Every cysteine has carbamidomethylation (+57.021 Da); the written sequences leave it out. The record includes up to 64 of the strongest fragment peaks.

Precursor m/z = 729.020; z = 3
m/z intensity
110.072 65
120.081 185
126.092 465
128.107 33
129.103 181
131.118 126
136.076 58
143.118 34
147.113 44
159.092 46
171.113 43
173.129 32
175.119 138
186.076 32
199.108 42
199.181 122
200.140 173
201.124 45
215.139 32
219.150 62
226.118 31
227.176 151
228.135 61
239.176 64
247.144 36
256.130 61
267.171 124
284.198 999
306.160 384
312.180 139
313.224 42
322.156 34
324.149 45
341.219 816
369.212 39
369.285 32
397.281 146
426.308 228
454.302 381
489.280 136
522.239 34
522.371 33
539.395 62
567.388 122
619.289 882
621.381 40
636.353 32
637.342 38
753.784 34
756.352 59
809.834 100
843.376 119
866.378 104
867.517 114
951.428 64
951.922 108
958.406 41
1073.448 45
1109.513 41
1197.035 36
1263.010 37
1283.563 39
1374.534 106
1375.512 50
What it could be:
1. [+42.0106]-LKGIIIMGEDDDSHPSEMR	0.90
Elemental formula: C91H149N25O33S2
Theoretical neutral mass: 2184.0191 Da
Protein match: PITH domain-containing protein 1 (PITHD1, Q9GZP4)
Residues: 88-106
Neutral mass: 2184.038 Da
Fragment annotation: 175.12 y1, 306.16 y2, 522.24 y4, 619.29 y5, 756.35 y6, 843.38 y7, 958.41 y8, 1073.45 y9, 1374.53 y12, 809.83 y14^2, 866.38 y15^2, 951.43 y17^2, 284.20 b2, 341.22 b3, 171.11 b3^2, 454.30 b4, 567.39 b5, 267.17 b2-17, 128.11 a1, 313.22 a3, 426.31 a4, 539.40 a5, 199.18 II-28 internal, 227.18 II internal, 397.28 GIII internal, 110.07 imm H

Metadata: Biological source: Homo sapiens. Peptides were generated by digestion with trypsin. The data were collected using HCD fragmentation.